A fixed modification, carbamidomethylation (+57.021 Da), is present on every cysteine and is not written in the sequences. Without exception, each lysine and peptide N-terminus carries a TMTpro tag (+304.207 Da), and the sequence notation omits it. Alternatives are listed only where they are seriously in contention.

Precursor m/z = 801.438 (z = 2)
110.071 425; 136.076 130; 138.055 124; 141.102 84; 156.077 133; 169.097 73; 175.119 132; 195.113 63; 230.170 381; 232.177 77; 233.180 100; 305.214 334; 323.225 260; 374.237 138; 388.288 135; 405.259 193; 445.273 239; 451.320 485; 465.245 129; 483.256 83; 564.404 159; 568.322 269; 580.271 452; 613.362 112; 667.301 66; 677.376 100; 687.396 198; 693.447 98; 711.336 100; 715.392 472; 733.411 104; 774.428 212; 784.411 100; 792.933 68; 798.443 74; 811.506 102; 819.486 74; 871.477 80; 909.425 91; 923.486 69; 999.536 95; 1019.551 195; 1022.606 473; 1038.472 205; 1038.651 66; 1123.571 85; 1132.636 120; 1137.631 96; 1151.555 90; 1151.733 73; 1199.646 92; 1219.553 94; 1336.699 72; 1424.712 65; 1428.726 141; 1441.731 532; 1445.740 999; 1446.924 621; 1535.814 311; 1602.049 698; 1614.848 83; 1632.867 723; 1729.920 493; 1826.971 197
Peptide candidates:
1. CN(deam)SLEEIK, confident, 99%
Modified residues: deamidation on N2 | Formula: C56[13C]14H118N12[15N]4O23S | Calculated monoisotopic mass: 1600.8628 Da | Backbone bonds with an ion: 6 of 7 | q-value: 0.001 | Observed mass: 1600.861 Da
Fragment assignments: 305.214 is intact tag | 451.320 is y1 | 465.245 is b1 | 564.404 is y2 | 580.271 is b2 | 667.301 is b3 | 693.447 is y3 | 909.425 is b5 | 1022.606 is y6 | 1038.472 is b6 | 1137.631 is y7 | 1151.555 is b7

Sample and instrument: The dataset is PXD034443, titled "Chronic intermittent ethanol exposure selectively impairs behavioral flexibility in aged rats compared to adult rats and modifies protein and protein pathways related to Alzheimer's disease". Biological source: Rattus norvegicus. Sample details: material: hippocampus; time: young adult (8 weeks old at start); tmt mix: ethanol gavage and water gavage rats; fraction: 16. Cleavage enzyme: trypsin. Acquired on Q Exactive HF.